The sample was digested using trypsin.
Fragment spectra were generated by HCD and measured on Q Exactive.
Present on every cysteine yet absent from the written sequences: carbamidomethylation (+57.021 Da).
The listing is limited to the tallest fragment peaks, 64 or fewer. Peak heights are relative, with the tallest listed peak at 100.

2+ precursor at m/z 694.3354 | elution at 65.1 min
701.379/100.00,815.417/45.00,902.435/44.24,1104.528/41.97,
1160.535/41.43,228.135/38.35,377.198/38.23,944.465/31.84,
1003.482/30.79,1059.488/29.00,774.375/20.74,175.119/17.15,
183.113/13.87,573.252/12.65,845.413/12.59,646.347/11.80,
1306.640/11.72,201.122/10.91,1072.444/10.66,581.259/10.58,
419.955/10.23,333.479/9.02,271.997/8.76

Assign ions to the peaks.
701.379  y6
815.417  y7
1160.535  y10
228.135  b2
377.198  y3
944.465  y8
1059.488  y9
175.119  y1
573.252  b5

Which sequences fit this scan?
LNTDENPNIAMR
Probability correct: 0.99
Close rivals: none found

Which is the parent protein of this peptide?
Thioredoxin (trxA1, O67747), residues 59 to 70.

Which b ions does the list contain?
b2 and b5.

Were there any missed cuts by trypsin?
None present.

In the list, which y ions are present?
y1, y3, y6, y7, y8, y9 and y10.